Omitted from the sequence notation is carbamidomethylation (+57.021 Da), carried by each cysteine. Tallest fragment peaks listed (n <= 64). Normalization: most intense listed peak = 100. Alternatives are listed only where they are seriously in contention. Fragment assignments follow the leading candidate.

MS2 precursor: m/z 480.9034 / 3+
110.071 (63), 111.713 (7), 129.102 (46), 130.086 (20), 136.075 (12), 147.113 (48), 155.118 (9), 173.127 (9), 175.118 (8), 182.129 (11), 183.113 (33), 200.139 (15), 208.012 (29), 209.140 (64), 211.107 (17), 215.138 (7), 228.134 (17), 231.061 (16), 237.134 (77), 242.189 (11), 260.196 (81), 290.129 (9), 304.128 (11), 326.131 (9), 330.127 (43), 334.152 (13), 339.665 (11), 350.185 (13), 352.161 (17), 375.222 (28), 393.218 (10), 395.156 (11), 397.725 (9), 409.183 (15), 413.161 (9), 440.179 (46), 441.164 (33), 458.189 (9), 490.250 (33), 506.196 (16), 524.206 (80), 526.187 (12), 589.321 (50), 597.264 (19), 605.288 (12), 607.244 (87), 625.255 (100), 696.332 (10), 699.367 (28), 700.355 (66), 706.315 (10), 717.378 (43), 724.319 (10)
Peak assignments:
* 625.26 = b6
* 607.24 = b6-H2O
* 260.20 = y2
* 524.21 = b5
* 237.13 = b2
* 700.36 = y6-NH3
* 209.14 = a2
* 110.07 = imm(H)
* 589.32 = y5
* 147.11 = y1
* 129.10 = y1-H2O
* 717.38 = y6
* 330.13 = VDD internal
* 490.25 = y4
* 375.22 = y3
* 699.37 = y6-H2O
* 130.09 = y1-NH3
* 597.26 = a6
* 228.13 = VQ internal
* 352.16 = b3
* 231.06 = DD internal
* 506.20 = b5-H2O
* 409.18 = b4
* 200.14 = VQ-CO internal
* 334.15 = b3-H2O
* 350.19 = y6-H2O^2+
* 304.13 = b6-H2O^2+
* 696.33 = a7
* 706.32 = b7-H2O
* 724.32 = b7
* 458.19 = QVDD internal
Sequence: HVDGDTVQVDDLK
Reliability: 99%
Other contenders: -
Modified residues: none; Monoisotopic mass: 1439.6892 Da; Mass error: -0.6 ppm; Cleavages seen: 11 of 12; Observed mass: 1439.688 Da; Order taken from the database: H1-V2

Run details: Proteins were cut into peptides with trypsin. Setup: Q Exactive, HCD.